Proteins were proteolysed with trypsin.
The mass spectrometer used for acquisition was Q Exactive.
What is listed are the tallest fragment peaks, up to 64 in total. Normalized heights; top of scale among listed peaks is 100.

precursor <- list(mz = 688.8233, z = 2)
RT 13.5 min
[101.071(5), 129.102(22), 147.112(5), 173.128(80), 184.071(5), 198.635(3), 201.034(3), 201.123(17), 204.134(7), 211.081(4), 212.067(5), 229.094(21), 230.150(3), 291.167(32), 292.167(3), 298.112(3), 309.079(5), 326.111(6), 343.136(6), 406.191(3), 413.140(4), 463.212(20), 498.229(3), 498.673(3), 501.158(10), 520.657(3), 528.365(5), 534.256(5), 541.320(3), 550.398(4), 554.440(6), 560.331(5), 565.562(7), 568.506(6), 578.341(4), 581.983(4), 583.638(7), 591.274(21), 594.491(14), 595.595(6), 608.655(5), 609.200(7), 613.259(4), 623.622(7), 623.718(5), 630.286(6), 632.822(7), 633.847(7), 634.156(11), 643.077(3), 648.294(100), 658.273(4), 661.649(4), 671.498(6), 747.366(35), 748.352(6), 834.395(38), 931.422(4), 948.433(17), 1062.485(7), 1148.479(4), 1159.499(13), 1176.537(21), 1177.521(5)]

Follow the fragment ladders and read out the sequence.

With a charge of 2+, the precursor at m/z 688.8233 amounts to 1375.632 Da as a neutral molecule.

We read the y series from the C-terminus, starting from water plus a proton (19.018):
y1 147.112: +128.094 = K
y2 204.134: +57.022 = G
y3 291.167: +87.033 = S
y4 406.191: +115.024 = D
y5 463.212: +57.021 = G
y6 534.256: +71.044 = A
y7 591.274: +57.018 = G
y8 648.294: +57.020 = G
y9 747.366: +99.072 = V
y10 834.395: +87.029 = S
y11 948.433: +114.038 = N
y12 1062.485: +114.052 = N
y13 1176.537: +114.052 = N
Taking the last y ion from MH+ leaves 200.10 = a gap that could be L/I + S, or T + V

The b ladder begins at 1.007 (a proton) and is read from the N-terminus:
b2 201.123: +200.116 = a gap that could be L/I + S, or T + V
b(n) 630.286: +429.163 = an unassigned stretch

The steps fix <gap 200.116>NNNSVGGAGDSGK, where a mass stands for residues that they leave open.

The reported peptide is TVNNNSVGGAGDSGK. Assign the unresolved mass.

The gap of 200.116 is TV, calculated 200.116.
The peptide's calculated mass is 1375.633 Da.

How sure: confident
Labelled peaks: 129.102 [y1-H2O], 147.112 [y1], 173.128 [a2], 201.123 [b2], 204.134 [y2], 229.094 [internal-NN], 291.167 [y3], 343.136 [internal-NNN], 406.191 [y4], 463.212 [y5], 534.256 [y6], 591.274 [y7], 613.259 [b6-NH3], 630.286 [b6], 648.294 [y8], 747.366 [y9], 834.395 [y10], 931.422 [y11-NH3], 948.433 [y11], 1062.485 [y12], 1159.499 [y13-NH3], 1176.537 [y13]